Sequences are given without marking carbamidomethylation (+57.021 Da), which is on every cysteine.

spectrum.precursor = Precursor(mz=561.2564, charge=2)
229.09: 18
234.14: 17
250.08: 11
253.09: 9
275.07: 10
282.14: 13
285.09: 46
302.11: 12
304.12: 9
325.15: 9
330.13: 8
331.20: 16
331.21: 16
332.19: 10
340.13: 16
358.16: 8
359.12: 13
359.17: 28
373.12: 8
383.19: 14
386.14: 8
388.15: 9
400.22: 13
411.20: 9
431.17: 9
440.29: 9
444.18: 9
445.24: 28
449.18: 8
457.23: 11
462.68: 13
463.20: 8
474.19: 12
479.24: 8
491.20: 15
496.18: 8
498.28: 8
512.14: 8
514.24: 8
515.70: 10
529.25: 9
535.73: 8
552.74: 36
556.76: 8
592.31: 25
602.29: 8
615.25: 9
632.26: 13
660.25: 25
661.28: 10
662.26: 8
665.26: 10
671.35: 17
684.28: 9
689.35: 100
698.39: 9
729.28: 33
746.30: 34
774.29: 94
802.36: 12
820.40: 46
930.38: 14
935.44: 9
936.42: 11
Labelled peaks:
234.14 y2+
331.20 y3+
445.24 y4+
592.31 y5+
689.35 y6+
820.40 y7+
302.11 b2+
671.35 y6-H2O+
774.29 b6-NH3+
552.74 precursor-NH3++
359.17 int. PFN
Peptide call: WDMPFNPSK
Match confidence: 99%
Molecular formula: C52H72N12O14S
Intensity explained: 40%
Observed mass: 1120.498 Da

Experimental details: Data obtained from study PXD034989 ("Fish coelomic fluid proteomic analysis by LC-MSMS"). Peptides were generated by digestion with trypsin. Instrument for these spectra: timsTOF Pro.